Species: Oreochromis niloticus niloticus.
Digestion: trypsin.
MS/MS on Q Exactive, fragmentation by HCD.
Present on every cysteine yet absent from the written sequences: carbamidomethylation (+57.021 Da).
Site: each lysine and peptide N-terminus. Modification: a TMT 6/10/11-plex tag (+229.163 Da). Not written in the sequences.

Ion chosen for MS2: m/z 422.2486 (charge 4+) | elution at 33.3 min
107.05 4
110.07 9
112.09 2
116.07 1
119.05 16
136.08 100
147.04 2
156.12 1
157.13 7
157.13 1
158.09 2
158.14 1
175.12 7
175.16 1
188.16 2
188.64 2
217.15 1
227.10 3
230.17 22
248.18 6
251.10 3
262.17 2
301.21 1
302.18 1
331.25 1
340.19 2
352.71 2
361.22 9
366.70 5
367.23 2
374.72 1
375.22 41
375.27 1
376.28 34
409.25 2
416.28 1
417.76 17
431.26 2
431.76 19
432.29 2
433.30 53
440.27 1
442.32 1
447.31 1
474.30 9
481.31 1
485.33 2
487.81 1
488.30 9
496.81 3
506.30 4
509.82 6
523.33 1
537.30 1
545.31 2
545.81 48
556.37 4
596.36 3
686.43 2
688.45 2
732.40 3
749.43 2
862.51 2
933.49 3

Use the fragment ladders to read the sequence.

From precursor m/z 422.2486 and charge 4+, the neutral mass comes to 1684.965 Da.

Stepping through the y ions from the C-terminus, beginning from water plus a proton (19.018):
y1 376.28: +357.26 = K(+229.16)
y2 433.30: +57.02 = G
y3 596.36: +163.06 = Y
Intact peptide (MH+) less the final y ion: 1089.61 = an unread stretch

b-ion ladder, read starting at the N-terminus, from a single proton (1.007):
b1 367.23: +366.22 = H with the terminal +229.16
b2 523.33: +156.10 = R
b4 749.43: +226.10 = a gap consistent with E + P
b5 862.51: +113.08 = L/I

The complement of y 596.36 lies 228.11 from b 862.51: a gap consistent with D + L/I, or E + V, or M + P

What the steps support is HR[gap 226.10]L[gap 228.11]YGK; they leave the rest open. L = Leu or Ile.

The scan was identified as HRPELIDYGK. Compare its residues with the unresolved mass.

226.10 = PE (calculated 226.095)
228.11 = ID (calculated 228.111)
Calculated mass 1684.967 Da; observed 1684.965 Da.

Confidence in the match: very strong, 99%
Explained peaks:
mz,ion
110.07,imm H
112.09,imm R-NH3
136.08,imm Y
188.64,y_1 2+
217.15,y_2 2+
227.10,PE internal
230.17,cleaved tag
262.17,b_2 2+
302.18,b_3-NH3 2+
340.19,PEL internal
366.70,b_4-NH3 2+
367.23,b_1
375.22,b_4 2+
376.28,y_1
431.76,b_5 2+
433.30,y_2
488.30,b_6 2+
506.30,b_2-NH3
523.33,b_2
537.30,b_7-NH3 2+
545.81,b_7 2+
596.36,y_3
732.40,b_4-NH3
749.43,b_4
862.51,b_5